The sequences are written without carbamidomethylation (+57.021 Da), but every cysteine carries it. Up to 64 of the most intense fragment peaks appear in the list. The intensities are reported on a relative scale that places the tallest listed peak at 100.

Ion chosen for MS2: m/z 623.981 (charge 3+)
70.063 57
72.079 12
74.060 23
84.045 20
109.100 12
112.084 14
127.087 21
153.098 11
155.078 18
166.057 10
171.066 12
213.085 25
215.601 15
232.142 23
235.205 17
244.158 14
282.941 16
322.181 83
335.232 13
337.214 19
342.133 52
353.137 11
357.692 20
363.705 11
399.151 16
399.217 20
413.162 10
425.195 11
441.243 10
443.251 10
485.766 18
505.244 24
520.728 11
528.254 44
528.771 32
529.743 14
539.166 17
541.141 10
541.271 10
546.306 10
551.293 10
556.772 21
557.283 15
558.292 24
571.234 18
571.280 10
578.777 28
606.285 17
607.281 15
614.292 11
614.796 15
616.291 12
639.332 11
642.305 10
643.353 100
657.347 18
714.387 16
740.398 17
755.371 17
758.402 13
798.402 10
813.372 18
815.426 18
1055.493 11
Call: not identified
Measured neutral mass: 1868.921 Da

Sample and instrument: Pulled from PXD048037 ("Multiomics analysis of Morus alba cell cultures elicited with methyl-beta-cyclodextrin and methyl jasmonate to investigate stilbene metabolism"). Source organism: Morus alba. Conditions of this sample: material: suspension culture cells; extract: total protein, phenol extraction, tryptic digest. Protein digestion was performed with trypsin. How were the spectra acquired? On 6550 iFunnel Q-TOF LC/MS, using CID.